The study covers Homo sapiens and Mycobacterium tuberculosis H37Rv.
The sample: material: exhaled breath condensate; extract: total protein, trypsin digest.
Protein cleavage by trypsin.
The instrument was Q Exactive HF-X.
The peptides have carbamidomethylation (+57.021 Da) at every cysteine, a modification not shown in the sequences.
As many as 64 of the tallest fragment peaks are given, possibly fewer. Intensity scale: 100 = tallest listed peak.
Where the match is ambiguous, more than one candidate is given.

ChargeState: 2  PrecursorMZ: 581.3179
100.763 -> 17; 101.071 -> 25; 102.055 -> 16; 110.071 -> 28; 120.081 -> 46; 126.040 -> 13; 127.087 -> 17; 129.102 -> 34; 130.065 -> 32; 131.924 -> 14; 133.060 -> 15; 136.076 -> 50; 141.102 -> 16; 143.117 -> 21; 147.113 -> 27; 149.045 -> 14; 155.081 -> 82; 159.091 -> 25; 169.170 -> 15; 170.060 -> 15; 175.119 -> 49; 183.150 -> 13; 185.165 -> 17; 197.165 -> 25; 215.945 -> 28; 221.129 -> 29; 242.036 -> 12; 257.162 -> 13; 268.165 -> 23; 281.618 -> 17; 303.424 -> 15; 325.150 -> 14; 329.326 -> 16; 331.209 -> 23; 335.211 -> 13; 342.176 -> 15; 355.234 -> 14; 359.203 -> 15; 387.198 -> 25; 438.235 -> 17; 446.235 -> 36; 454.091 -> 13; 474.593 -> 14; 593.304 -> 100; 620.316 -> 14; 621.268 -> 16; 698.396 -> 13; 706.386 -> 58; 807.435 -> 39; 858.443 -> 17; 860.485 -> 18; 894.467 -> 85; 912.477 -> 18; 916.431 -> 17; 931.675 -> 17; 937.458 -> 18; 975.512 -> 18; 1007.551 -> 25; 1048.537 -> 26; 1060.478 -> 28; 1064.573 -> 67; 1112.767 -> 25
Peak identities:
y5 593.304
y8 894.467
b2 155.081
y10 1064.573
y6 706.386
y1 175.119
F immonium 120.081
y7 807.435
y4 446.235
y9 1007.551
b3 268.165
b5-H2O 438.235
a2 127.087
y3 359.203
y3-NH3 342.176
Best hit: PGLSTIFSPSR [99%]
Matched intensity: 42%; Bond coverage: 9 of 10; Protein match: Serine/threonine-protein kinase PknG (pknG, P9WI73); Measured neutral mass: 1160.621 Da; Residues whose order the peaks leave open: P9-S10